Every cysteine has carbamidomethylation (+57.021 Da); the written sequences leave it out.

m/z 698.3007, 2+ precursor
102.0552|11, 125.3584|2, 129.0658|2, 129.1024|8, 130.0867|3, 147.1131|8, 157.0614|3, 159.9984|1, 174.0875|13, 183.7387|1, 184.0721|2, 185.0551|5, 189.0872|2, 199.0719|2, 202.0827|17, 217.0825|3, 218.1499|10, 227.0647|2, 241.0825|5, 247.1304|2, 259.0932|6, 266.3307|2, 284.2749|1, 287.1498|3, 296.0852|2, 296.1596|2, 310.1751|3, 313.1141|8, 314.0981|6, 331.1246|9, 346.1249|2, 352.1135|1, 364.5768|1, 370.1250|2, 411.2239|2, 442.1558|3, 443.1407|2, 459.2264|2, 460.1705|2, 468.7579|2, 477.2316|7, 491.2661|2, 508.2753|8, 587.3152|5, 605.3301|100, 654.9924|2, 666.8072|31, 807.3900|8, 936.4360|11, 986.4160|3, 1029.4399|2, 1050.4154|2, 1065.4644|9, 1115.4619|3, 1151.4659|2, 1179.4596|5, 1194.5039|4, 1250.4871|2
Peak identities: Imm-E = 102.06, y1-H2O = 129.10, y1-NH3 = 130.09, y1 = 147.11, a2 = 174.09, b2-H2O = 184.07, b2-NH3 = 185.06, int. SE-CO = 189.09, int. SE-H2O = 199.07, b2 = 202.08, int. SE = 217.08, int. EE-H2O = 241.08, int. EE = 259.09, int. PPT = 296.16, y2 = 310.18, b3-H2O = 313.11, b3-NH3 = 314.10, b3 = 331.12, int. SEE = 346.12, y3 = 411.22, b4-H2O = 442.16, b4-NH3 = 443.14, int. PPTY = 459.23, b4 = 460.17, y4 = 508.28, y5-H2O = 587.32, y5 = 605.33, y7 = 807.39, y8 = 936.44, y9 = 1065.46, y10 = 1194.50
Call: NSEEESDPPTYK [confident]
Modified residues: none | Calculated mass: 1394.5838 Da | Bonds covered: 9 of 11 | Precursor neutral mass: 1394.587 Da | Residues whose order the peaks leave open: N1-S2, S6-D7

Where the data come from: The sample was prepared from Homo sapiens. The sample: method: Q Exactive, LC-MS/MS. Peptides were fragmented with HCD.